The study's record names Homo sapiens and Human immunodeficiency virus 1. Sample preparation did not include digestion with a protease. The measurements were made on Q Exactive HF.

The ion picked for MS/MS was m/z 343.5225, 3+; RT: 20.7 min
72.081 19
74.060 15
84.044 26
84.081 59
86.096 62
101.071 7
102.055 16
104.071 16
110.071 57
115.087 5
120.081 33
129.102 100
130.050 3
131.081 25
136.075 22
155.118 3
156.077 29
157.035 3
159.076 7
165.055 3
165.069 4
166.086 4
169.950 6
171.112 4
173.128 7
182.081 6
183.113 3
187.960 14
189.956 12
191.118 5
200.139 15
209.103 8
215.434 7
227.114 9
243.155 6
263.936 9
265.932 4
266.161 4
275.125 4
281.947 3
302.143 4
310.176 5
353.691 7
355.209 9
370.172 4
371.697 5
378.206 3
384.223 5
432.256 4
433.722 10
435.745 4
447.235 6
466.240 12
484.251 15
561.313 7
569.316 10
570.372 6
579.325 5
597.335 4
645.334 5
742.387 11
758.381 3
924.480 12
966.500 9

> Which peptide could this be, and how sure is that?
SAKPPTHKY (very high)

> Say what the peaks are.
74.06: Imm-T
84.08: Imm-K-NH3
110.07: Imm-H
131.08: a_2
136.08: Imm-Y
159.08: b_2
182.08: y_1
310.18: y_2
371.70: y_6^2
384.22: b_4
435.75: y_7^2
447.24: y_3
561.31: internal PPTHK
645.33: y_5
742.39: y_6

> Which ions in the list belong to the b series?
b2 and b4.

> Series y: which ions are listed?
y1, y2, y3, y5, y6 and y7.

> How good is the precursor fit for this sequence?
Against the calculated m/z of 343.5223, the error is +0.6 ppm.

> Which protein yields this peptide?
StAR-related lipid transfer protein 3 (STARD3, Q14849, Homo sapiens), residues 370 to 378.